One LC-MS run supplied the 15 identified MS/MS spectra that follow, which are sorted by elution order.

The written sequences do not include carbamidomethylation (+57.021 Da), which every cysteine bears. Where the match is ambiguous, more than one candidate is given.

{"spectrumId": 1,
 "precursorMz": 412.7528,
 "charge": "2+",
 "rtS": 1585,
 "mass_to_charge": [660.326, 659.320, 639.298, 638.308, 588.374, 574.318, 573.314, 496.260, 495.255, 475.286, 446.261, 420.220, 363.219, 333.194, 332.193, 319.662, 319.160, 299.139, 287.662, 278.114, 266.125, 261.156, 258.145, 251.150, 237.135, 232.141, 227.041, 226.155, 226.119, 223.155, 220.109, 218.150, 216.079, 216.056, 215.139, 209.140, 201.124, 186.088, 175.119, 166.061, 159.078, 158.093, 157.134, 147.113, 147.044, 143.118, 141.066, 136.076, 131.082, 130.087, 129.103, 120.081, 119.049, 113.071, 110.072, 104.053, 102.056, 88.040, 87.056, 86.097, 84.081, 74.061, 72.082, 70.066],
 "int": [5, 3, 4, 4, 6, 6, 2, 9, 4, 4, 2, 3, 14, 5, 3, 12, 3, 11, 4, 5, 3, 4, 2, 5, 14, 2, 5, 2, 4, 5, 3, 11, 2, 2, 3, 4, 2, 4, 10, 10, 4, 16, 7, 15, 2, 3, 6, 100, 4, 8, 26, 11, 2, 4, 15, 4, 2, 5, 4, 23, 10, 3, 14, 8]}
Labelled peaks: 147.11 is y1 +K, 261.16 is y2 +N, 475.29 is y4 +TL, 588.37 is y5 +I, 363.22 is y6²⁺ +H, 237.14 is b2 +VH, 129.10 is y1-H2O, 130.09 is y1-NH3, 209.14 is a2, 72.08 is imm(V), 74.06 is imm(T), 84.08 is imm(K-NH3), 86.10 is imm(L/I), 87.06 is imm(N), 110.07 is imm(H)
Candidates, best first:
  VHITLNK | near certain, 99%
Modifications: none | Cleavages seen: 5 of 6 | Protein: Serine hydroxymethyltransferase (SHMT2, D8LFD6)

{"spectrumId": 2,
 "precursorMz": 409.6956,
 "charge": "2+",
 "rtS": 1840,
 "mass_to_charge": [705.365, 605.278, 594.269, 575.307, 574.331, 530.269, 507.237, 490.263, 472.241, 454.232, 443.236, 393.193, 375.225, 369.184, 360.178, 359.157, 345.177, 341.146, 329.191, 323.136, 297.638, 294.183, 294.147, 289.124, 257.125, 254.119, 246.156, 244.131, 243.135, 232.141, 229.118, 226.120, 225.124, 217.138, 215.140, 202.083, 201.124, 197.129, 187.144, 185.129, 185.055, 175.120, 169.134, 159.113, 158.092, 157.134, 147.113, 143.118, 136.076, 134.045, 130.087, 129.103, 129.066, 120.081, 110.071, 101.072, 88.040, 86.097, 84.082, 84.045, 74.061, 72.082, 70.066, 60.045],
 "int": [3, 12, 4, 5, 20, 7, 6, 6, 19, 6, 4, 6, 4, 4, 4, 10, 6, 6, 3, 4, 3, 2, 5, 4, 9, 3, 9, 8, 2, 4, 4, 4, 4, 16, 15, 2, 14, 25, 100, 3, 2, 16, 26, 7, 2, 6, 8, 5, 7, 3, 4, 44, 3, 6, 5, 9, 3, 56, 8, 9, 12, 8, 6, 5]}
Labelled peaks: 175.12 is y1 +R, 246.16 is y2 +A, 393.19 is y3 +M(+15.99), 507.24 is y4 +N, 254.12 is y4²⁺, 594.27 is y5 +S, 297.64 is y5²⁺, 225.12 is b2 +(-17.03)-QL, 158.09 is y1-NH3, 443.24 is y4-CH4SO, 530.27 is y5-CH4SO, 289.12 is y5-NH3²⁺, 345.18 is y6-H2O²⁺, 294.15 is b3-H2O, 84.05 is a1, 197.13 is a2, 60.05 is imm(S), 86.10 is imm(L/I), 101.07 is imm(Q)
Candidates, best first:
  (-17.03)-QLSNM(+15.99)AR | near certain, 99%
Modifications: cyclisation to pyroglutamate on the N-terminus and oxidation on M5 | Cleavages seen: 5 of 6 | Protein: PDZ domain-containing protein (Esi_0082_0088, D8LTE7)

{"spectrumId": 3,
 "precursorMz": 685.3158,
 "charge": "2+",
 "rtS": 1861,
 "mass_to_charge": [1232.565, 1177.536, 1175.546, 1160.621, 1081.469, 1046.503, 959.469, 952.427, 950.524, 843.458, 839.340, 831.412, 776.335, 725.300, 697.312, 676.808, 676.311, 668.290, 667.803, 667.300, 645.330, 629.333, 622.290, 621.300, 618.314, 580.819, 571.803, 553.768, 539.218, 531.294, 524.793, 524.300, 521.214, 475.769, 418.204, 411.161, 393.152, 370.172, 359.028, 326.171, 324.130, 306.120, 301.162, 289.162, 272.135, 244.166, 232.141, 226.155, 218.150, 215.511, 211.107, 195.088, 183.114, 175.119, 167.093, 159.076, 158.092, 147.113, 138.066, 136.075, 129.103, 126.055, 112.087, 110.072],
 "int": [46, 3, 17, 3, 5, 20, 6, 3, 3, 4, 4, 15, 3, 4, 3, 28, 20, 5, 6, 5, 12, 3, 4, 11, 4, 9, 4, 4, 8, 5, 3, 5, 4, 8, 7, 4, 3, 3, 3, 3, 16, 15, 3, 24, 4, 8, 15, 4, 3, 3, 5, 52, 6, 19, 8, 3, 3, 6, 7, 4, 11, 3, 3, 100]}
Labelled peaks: 175.12 is y1 +R, 289.16 is y2 +N, 418.20 is y3 +E, 531.29 is y4 +L, 645.33 is y5 +N, 831.41 is y6 +W, 959.47 is y7 +Q, 1046.50 is y8 +S, 1175.55 is y9 +E, 1232.57 is y10 +G, 195.09 is b2 +HG, 324.13 is b3 +E, 411.16 is b4 +S, 539.22 is b5 +Q, 725.30 is b6 +W, 839.34 is b7 +N, 952.43 is b8 +L, 1081.47 is b9 +E, 158.09 is y1-NH3, 272.14 is y2-NH3, 306.12 is b3-H2O, 393.15 is b4-H2O, 521.21 is b5-H2O, 167.09 is a2, 676.31 is p-H2O²⁺, 676.81 is p-NH3²⁺, 110.07 is imm(H), 112.09 is imm(R-NH3)
Candidates, best first:
  HGESQWNLENR | near certain, 99%
Modifications: none | Cleavages seen: 10 of 10 | Protein: Phosphoglycerate mutase (Esi_0254_0031, D8LJG3)

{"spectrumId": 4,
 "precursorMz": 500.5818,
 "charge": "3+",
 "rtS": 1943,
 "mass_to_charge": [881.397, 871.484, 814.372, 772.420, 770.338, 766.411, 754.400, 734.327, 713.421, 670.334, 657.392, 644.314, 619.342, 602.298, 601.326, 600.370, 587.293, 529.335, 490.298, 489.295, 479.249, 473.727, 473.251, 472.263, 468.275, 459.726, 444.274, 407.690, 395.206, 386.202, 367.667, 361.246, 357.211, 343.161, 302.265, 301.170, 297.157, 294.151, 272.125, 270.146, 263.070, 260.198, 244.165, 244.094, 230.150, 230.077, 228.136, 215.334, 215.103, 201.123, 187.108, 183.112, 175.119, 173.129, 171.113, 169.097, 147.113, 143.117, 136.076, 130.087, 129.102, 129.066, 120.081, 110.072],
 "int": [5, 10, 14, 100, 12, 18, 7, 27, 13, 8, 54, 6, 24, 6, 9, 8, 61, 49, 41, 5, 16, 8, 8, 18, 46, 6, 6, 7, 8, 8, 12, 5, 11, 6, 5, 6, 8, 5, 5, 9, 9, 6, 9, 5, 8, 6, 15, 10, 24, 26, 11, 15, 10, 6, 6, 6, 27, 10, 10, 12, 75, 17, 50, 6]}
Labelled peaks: 147.11 is y1 +K, 490.30 is y5, 619.34 is y6 +E, 766.41 is y7 +F, 472.26 is b4, 587.29 is b5 +D, 294.15 is b5²⁺, 734.33 is b6 +M(+15.99), 367.67 is b6²⁺, 881.40 is b7 +F, 129.10 is y1-H2O, 130.09 is y1-NH3, 601.33 is y6-H2O, 301.17 is y6-H2O²⁺, 670.33 is b6-CH4SO, 444.27 is a4, 479.25 is p-CH4SO³⁺, 244.09 is int(EGG), 120.08 is imm(F)
Candidates, best first:
  RAPFDM(+15.99)FEGGTKK | near certain, 99%
Modifications: oxidation on M6 | Cleavages seen: 6 of 12 | Protein: Heat shock protein 90 (HSP2, D7FJU9)
Likely co-fragmented peptide: GAVDGAPATLK (2+), giving 129.07 is b2, 228.14 is b3, 260.20 is y2, 343.16 is b4, 361.25 is y3, 529.34 is y5, 600.37 is y6, 657.39 is y7, 772.42 is y8, 871.48 is y9

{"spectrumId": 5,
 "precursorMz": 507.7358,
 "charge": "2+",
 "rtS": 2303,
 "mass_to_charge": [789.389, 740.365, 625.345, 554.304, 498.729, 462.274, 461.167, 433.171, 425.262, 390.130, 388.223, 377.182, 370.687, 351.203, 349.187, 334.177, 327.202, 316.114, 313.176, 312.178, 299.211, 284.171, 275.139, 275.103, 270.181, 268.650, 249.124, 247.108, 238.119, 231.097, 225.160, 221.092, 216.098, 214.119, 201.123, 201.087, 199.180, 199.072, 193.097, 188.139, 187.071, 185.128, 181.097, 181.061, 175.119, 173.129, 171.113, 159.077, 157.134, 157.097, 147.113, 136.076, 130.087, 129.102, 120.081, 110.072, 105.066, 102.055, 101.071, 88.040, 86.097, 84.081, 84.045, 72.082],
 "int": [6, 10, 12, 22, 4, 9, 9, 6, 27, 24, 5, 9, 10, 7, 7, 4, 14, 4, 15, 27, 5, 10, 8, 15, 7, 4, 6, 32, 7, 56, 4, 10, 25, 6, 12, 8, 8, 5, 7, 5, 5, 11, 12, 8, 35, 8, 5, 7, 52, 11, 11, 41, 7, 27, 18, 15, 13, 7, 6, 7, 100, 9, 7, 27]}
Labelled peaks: 175.12 is y1 +R, 312.18 is y2 +H, 425.26 is y3 +L, 554.30 is y4 +E, 625.35 is y5 +A, 313.18 is y5²⁺, 740.37 is y6 +D, 370.69 is y6²⁺, 275.10 is b2 +(-17.03)-QY, 390.13 is b3 +D, 461.17 is b4 +A, 268.65 is y4-H2O²⁺, 84.05 is a1, 247.11 is a2, 433.17 is a4, 498.73 is p-H2O²⁺, 159.08 is int(DA-CO), 187.07 is int(DA), 201.09 is int(AE), 316.11 is int(DAE), 86.10 is imm(L/I), 88.04 is imm(D), 101.07 is imm(Q), 102.06 is imm(E), 110.07 is imm(H), 136.08 is imm(Y)
Candidates, best first:
  (-17.03)-QYDAELHR | near certain, 99%
Modifications: cyclisation to pyroglutamate on the N-terminus | Cleavages seen: 6 of 7 | Protein: Large ribosomal subunit protein uL18 C-terminal eukaryotes domain-containing protein (Esi_0062_0008, D8LR22)

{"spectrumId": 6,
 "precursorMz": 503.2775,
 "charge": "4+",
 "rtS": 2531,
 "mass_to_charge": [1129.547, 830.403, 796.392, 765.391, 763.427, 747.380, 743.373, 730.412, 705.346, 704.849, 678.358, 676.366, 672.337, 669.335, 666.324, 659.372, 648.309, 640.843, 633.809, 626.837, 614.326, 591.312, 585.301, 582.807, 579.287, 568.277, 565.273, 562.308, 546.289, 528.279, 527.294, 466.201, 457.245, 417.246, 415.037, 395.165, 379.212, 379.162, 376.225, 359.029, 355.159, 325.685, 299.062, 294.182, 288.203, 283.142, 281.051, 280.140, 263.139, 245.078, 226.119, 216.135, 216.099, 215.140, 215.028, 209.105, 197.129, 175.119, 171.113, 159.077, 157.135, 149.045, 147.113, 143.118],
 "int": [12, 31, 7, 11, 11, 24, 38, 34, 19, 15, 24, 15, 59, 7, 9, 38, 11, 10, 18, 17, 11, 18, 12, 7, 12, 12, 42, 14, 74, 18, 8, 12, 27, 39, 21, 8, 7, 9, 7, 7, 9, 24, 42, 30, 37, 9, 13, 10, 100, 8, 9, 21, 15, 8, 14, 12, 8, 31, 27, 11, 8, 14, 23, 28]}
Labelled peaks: 175.12 is y1 +R, 288.20 is y2 +I, 417.25 is y3 +E, 546.29 is y4 +E, 659.37 is y5 +L, 730.41 is y6 +A, 171.11 is b2 +VA, 591.31 is b11²⁺, 640.84 is b12²⁺ +V, 676.37 is b13²⁺ +A, 528.28 is y4-H2O, 143.12 is a2, 355.16 is int(PQE)
Candidates, best first:
  VASKPTKDPQEVALEEIR | very likely, 90%
Modifications: none | Cleavages seen: 8 of 17

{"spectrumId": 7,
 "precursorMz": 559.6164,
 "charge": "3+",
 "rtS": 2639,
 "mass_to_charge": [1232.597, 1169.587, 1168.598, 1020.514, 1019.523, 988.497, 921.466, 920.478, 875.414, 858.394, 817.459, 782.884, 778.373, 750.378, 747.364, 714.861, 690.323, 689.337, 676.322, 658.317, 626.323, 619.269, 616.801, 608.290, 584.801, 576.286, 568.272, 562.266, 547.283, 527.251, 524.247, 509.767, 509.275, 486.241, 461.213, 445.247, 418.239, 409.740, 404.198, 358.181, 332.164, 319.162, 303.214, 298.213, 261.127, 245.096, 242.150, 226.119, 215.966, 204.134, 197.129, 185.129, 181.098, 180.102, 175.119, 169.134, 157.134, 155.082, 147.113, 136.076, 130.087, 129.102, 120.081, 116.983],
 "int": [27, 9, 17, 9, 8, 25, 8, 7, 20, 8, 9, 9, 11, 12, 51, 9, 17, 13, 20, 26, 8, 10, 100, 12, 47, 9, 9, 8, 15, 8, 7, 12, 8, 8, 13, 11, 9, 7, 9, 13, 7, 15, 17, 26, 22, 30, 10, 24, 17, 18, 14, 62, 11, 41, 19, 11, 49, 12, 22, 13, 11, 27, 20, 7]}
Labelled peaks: 147.11 is y1 +K, 303.21 is y2 +R, 418.24 is y3 +D, 547.28 is y4 +E, 676.32 is y5 +E, 747.36 is y6 +A, 875.41 is y7 +Q, 988.50 is y8 +L, 568.27 is y9²⁺ +M(+15.99), 1232.60 is y10 +P, 616.80 is y10²⁺, 690.32 is y11²⁺ +M(+15.99), 185.13 is b2 +IA, 298.21 is b3 +L, 445.25 is b4 +M(+15.99), 689.34 is b6 +PM(+15.99), 129.10 is y1-H2O, 130.09 is y1-NH3, 658.32 is y5-H2O, 858.39 is y7-NH3, 486.24 is y8-NH3²⁺, 1168.60 is y10-CH4SO, 584.80 is y10-CH4SO²⁺, 608.29 is y10-NH3²⁺, 157.13 is a2, 242.15 is int(LQ), 245.10 is int(M(+15.99)P), 261.13 is int(LM(+15.99)), 332.16 is int(ALM(+15.99)), 358.18 is int(LM(+15.99)P)
Candidates, best first:
  IALM(+15.99)PM(+15.99)LQAEEDRK | near certain, 99%
Modifications: oxidation on M4 and oxidation on M6 | Cleavages seen: 12 of 13 | Protein: NADH dehydrogenase [ubiquinone] 1 alpha subcomplex subunit 13 (Esi_0035_0036, D7FYS9)

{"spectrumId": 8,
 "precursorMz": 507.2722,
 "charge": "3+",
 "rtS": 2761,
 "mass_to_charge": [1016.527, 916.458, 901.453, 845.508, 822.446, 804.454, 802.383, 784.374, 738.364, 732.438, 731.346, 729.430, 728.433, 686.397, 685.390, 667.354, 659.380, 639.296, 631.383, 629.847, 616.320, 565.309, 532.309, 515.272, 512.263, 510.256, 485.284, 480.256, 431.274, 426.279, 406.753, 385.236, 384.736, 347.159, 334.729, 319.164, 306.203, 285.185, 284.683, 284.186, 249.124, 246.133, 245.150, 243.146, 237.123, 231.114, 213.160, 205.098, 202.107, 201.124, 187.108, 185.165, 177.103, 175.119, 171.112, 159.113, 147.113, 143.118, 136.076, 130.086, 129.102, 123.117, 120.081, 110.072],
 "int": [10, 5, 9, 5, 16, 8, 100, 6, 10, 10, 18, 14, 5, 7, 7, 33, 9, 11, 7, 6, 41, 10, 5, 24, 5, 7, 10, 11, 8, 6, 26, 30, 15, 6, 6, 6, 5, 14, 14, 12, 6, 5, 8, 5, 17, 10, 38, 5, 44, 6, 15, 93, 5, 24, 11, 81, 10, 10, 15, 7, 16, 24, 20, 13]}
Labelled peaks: 175.12 is y1 +R, 431.27 is y3 +QK, 659.38 is y5 +LD, 822.45 is y6 +Y, 480.26 is y7²⁺ +H, 1016.53 is y8 +G, 565.31 is y9²⁺ +I, 667.35 is y11²⁺ +GF, 187.11 is b2 +SV, 159.11 is a2, 110.07 is imm(H), 120.08 is imm(F), 136.08 is imm(Y)
Candidates, best first:
  SVGFIGHYLDQKR | near certain, 99%
Modifications: none | Cleavages seen: 8 of 12 | Protein: ATP-citrate synthase (Esi_0175_0014, D7FN48)
Likely co-fragmented peptide: LVADTPGWR (2+), giving 213.16 is b2, 515.27 is y4, 616.32 is y5, 731.35 is y6, 802.38 is y7, 901.45 is y8

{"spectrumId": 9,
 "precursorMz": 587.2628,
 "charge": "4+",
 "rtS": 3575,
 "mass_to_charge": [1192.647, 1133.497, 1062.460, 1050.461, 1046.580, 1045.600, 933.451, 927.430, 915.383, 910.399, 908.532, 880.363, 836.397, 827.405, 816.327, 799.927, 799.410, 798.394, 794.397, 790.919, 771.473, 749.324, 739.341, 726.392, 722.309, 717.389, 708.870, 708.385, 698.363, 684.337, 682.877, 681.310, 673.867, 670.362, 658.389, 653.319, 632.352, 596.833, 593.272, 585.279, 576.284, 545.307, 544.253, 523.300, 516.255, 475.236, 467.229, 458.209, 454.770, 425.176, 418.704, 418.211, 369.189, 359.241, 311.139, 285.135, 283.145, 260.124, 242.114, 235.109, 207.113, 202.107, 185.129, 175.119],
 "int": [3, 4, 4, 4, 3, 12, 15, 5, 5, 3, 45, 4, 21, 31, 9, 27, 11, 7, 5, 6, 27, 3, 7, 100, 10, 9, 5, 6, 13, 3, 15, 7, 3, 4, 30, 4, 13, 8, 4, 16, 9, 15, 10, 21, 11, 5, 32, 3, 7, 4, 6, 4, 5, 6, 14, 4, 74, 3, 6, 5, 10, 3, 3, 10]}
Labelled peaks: 816.33 is y7, 915.38 is y8 +V, 458.21 is y8²⁺, 1062.46 is y9 +F, 1133.50 is y10 +A, 235.11 is b2 +YA, 722.31 is b6-H2O, 207.11 is a2
Candidates, best first:
  YADAYRNEMVAFVDCAHEGK | very likely, 90%
Modifications: only the fixed ones | Cleavages seen: 5 of 19 | Protein: Inositol 2-dehydrogenase (Esi_0022_0162, D8LIK6)
Likely co-fragmented peptide: YFSTAFHHILGEAIR (3+), giving 175.12 is y1, 311.14 is b2, 359.24 is y3, 658.39 is y6, 771.47 is y7, 908.53 is y8, 1192.65 is y10

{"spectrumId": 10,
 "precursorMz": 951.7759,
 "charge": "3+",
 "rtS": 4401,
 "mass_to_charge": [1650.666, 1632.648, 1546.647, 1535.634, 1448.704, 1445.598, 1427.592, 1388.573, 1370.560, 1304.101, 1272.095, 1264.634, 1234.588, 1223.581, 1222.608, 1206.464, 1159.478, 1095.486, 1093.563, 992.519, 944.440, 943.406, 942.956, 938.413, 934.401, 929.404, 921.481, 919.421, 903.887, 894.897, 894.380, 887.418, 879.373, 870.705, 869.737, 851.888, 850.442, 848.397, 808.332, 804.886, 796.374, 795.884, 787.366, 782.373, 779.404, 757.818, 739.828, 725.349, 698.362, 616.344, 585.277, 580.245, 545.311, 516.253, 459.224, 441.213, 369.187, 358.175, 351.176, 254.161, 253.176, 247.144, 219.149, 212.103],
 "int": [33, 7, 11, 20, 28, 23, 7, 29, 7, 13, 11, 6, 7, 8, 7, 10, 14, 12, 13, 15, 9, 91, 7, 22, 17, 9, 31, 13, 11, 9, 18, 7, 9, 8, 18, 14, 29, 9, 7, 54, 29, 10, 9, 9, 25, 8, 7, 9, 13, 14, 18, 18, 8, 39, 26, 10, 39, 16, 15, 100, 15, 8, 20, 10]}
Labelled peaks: 545.31 is y5, 616.34 is y6 +A, 779.40 is y7 +Y, 850.44 is y8 +A, 921.48 is y9 +A, 992.52 is y10 +A, 1093.56 is y11 +T, 1222.61 is y12 +E, 1448.70 is y14 +PE, 782.37 is y15²⁺ +D, 1304.10 is y24²⁺, 869.74 is y24³⁺, 247.14 is b2 +VF, 1272.10 is y24-CH4SO²⁺, 441.21 is b4-NH3, 219.15 is a2
Candidates, best first:
  VFPNM(+15.99)DVM(+15.99)RPADPEETAAAYAAALDR | very likely, 90%
Modifications: oxidation on M5 and oxidation on M8 | Cleavages seen: 11 of 25 | Protein: transketolase (Esi_0002_0327, D7FQF5)

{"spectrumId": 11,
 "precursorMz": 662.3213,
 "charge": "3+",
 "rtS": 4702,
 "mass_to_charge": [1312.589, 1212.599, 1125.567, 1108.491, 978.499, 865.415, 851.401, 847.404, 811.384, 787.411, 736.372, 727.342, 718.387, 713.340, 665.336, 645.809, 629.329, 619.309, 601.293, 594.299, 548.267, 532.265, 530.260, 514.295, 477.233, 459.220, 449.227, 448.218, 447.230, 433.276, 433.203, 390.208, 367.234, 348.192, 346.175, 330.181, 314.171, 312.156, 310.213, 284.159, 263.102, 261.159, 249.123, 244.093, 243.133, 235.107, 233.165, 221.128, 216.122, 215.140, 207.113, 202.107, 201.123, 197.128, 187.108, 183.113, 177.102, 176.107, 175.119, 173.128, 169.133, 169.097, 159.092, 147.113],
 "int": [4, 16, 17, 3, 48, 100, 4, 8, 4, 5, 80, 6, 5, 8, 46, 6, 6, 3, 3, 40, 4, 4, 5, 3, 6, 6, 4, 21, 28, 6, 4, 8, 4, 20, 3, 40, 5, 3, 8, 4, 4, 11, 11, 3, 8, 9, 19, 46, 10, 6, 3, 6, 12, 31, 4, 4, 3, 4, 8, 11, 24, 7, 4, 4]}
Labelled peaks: 187.11 is y2 +AP, 284.16 is y3 +P, 447.23 is y4 +Y, 851.40 is y7 +TM(+15.99)R, 1108.49 is y9 +QE, 249.12 is b2 +TF, 346.18 is b3 +P, 169.10 is y2-H2O, 787.41 is y7-CH4SO, 811.38 is y14-H2O²⁺, 221.13 is a2
Candidates, best first:
  TFPVIGFDQETM(+15.99)RYPAP | very likely, 90%
Modifications: oxidation on M12 | Cleavages seen: 7 of 16 | Protein: Serine hydroxymethyltransferase (SHMT2, D8LUA3)

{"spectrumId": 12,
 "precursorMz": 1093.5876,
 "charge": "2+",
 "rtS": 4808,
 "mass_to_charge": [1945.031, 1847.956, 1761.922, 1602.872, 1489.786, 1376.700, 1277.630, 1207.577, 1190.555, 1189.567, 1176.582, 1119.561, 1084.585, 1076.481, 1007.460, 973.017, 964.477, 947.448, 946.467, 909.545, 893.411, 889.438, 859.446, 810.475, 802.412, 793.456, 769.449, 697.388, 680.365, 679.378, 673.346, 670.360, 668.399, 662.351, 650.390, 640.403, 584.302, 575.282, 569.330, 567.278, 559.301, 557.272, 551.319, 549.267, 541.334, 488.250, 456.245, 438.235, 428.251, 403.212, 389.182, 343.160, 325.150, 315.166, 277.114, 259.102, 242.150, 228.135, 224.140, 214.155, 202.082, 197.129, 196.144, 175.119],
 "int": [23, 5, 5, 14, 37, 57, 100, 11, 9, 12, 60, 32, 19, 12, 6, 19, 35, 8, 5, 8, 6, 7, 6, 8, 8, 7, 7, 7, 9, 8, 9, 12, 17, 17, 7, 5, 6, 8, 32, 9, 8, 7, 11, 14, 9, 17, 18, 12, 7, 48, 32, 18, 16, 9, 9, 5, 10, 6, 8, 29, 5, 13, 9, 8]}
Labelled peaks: 175.12 is y1 +R, 403.21 is y3 +PM, 559.30 is y5 +GV, 673.35 is y6 +N, 859.45 is y8 +SV, 1119.56 is y10 +PY, 1176.58 is y11 +G, 1277.63 is y12 +T, 1376.70 is y13 +V, 1489.79 is y14 +L, 1602.87 is y15 +L, 1847.96 is y18 +SGT, 1945.03 is y19 +P, 973.02 is y19²⁺, 242.15 is b2 +QL, 584.30 is b6, 697.39 is b7 +L, 810.48 is b8 +L, 909.55 is b9 +V, 224.14 is b2-H2O, 567.28 is b6-NH3, 679.38 is b7-H2O, 680.37 is b7-NH3, 214.16 is a2, 1084.59 is p-H2O²⁺, 197.13 is int(VP), 343.16 is int(PSGT), 456.25 is int(PSGTL), 569.33 is int(PSGTLL)
Candidates, best first:
  QLPSGTLLVTGPYSVNGVPMR | near certain, 99%
Modifications: none | Cleavages seen: 13 of 20 | Protein: 60S ribosomal protein L6 (Esi_0055_0025, D7G468)

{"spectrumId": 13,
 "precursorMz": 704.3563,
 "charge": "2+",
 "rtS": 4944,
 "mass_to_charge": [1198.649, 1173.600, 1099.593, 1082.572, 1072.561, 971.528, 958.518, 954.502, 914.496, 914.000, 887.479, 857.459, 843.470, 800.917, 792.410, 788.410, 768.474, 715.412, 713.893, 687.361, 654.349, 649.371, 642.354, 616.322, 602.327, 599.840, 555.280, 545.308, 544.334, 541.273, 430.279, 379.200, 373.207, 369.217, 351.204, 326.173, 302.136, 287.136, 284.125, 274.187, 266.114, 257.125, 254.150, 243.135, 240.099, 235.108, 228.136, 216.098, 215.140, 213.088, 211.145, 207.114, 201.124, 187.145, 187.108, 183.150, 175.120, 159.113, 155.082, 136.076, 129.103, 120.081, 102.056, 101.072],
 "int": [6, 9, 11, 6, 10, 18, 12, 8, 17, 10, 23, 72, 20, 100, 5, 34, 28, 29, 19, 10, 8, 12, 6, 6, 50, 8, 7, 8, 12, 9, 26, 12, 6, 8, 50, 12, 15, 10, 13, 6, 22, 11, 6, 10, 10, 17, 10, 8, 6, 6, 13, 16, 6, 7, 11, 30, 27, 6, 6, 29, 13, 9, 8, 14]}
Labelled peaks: 175.12 is y1 +R, 616.32 is y4 +FFF, 687.36 is y5 +A, 788.41 is y6 +T, 887.48 is y7 +V, 958.52 is y8 +A, 1072.56 is y9 +N, 1173.60 is y10 +T, 235.11 is b2 +YA, 207.11 is a2, 120.08 is imm(F), 136.08 is imm(Y)
Candidates, best first:
  YATNAVTAFFFR | near certain, 99%
Modifications: none | Cleavages seen: 8 of 11 | Protein: Aspartyl aminopeptidase (Esi_0283_0033, D8LK99)

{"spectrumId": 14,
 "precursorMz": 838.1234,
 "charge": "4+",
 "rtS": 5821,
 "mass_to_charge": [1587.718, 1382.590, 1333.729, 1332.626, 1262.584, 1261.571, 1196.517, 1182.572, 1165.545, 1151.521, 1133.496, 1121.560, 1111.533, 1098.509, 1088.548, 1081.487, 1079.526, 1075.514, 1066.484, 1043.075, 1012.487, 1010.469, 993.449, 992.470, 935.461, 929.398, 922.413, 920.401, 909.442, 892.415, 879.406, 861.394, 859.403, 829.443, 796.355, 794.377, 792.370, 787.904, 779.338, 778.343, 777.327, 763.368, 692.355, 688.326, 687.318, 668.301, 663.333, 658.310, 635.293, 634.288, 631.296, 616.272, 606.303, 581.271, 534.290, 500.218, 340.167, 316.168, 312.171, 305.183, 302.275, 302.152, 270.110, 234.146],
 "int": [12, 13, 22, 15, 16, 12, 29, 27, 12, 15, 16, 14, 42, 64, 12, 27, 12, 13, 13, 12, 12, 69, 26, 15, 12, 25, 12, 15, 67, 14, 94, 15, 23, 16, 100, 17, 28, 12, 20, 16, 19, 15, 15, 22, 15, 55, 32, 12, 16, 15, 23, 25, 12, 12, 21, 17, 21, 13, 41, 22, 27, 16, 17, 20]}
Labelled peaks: 234.15 is y2 +SK, 305.18 is y3 +A, 534.29 is y5 +TQ, 663.33 is y6 +E, 792.37 is y7 +E, 879.41 is y8 +S, 1081.49 is y10 +AM, 1196.52 is y11 +D, 1382.59 is y12 +W, 929.40 is y17²⁺, 634.29 is b6, 1151.52 is b11, 861.39 is y8-H2O, 920.40 is y17-H2O²⁺, 616.27 is b6-H2O, 1133.50 is b11-H2O, 270.11 is int(PGD), 302.15 is int(FPG)
Candidates, best first:
  NVEGSFPGDFTLGGNPFGSSWDAMSEETQASK | very likely, 90%
Modifications: none | Cleavages seen: 12 of 31

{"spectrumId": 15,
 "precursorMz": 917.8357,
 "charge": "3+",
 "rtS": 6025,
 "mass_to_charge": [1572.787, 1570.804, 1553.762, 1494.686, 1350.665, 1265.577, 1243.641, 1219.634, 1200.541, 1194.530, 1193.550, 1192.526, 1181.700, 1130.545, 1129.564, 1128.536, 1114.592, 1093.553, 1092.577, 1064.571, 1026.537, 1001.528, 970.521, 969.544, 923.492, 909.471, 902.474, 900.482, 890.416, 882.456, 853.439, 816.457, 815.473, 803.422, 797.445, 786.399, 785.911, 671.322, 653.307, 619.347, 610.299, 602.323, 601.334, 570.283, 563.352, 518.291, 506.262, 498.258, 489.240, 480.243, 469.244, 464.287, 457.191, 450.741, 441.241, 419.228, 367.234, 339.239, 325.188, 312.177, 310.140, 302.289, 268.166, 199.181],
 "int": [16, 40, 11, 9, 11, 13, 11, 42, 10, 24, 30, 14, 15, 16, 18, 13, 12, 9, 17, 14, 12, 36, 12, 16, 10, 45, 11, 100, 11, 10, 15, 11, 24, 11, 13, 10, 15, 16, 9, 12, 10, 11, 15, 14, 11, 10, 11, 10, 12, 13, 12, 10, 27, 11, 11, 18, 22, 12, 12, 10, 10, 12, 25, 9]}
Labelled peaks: 419.23 is y4, 518.29 is y5 +V, 803.42 is y8 +GDL, 900.48 is y9 +P, 450.74 is y9²⁺, 1001.53 is y10 +T, 1114.59 is y11 +L, 1243.64 is y12 +E, 1570.80 is y15 +PTE, 785.91 is y15²⁺, 506.26 is b4, 619.35 is b5 +L, 815.47 is b7 +PV, 969.54 is b9 +PG, 1181.70 is b11 +LV, 786.40 is y8-NH3, 882.46 is y9-H2O, 1553.76 is y15-NH3, 325.19 is b3-H2O, 489.24 is b4-NH3, 601.33 is b5-H2O, 602.32 is b5-NH3, 797.45 is b7-H2O, 268.17 is int(PGL), 367.23 is int(VPGL), 457.19 is int(PTEE), 464.29 is int(PVPGL), 570.28 is int(PTEEL), 671.32 is int(PTEELT)
Candidates, best first:
  QTIYLPVPGLVPTEELTPGDLVGTNK | very likely, 90%
Modifications: none | Cleavages seen: 12 of 25 | Protein: AAA+ ATPase domain-containing protein (Esi_0058_0015, D7G4Q9)

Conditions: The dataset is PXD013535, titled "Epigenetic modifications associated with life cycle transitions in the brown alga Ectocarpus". Sample from Ectocarpus siliculosus. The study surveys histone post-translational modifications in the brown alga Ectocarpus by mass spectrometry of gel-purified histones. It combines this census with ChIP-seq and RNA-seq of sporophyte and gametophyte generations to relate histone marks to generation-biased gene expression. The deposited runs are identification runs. Enzyme: trypsin. Precursors were fragmented using HCD; instrument: Q Exactive HF-X.